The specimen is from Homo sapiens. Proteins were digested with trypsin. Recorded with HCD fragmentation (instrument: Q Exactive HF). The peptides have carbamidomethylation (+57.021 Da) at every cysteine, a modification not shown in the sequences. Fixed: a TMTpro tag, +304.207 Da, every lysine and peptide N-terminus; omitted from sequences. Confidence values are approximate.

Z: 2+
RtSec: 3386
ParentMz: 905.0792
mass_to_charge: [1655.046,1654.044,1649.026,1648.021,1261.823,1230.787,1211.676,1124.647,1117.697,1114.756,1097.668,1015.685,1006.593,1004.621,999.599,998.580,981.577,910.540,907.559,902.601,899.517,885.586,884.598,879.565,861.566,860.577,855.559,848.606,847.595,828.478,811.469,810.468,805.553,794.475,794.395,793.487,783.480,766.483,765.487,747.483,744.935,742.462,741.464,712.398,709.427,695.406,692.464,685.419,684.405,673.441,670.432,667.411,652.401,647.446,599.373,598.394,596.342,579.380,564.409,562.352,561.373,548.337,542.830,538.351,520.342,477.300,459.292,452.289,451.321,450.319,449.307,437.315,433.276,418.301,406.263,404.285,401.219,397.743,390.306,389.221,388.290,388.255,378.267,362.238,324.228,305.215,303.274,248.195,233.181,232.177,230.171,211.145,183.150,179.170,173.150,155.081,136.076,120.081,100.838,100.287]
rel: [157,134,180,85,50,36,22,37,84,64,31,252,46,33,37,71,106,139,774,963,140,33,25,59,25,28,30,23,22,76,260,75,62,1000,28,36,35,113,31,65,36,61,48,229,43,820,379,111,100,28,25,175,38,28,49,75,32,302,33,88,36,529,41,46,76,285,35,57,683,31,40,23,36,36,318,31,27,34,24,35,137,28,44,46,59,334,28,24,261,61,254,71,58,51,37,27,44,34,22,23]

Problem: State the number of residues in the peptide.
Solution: The peptide is 11 residues long.

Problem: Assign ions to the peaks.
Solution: 451.321 (y1), 579.380 (y2), 692.464 (y3), 805.553 (y4), 902.601 (y5), 1015.685 (y6), 1114.756 (y7), 1261.823 (y8), 406.263 (b1), 477.300 (b2), 548.337 (b3), 695.406 (b4), 794.475 (b5), 907.559 (b6), 1004.621 (b7), 1117.697 (b8), 1230.787 (b9), 561.373 (y2-H2O), 562.352 (y2-NH3), 459.292 (b2-H2O), 378.267 (a1), 449.307 (a2), 520.342 (a3), 667.411 (a4), 766.483 (a5), 879.565 (a6), 183.150 (int(LP-CO)), 211.145 (int(LP)), 324.228 (int(LPI)), 389.221 (int(AAFV)), 437.315 (int(LPIL)), 452.289 (int(PILQ)), 120.081 (imm. F), 305.215 (whole tag)

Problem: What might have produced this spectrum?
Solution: TAAFVLPILQK (prob. 99%)

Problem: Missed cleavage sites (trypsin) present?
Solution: None were missed.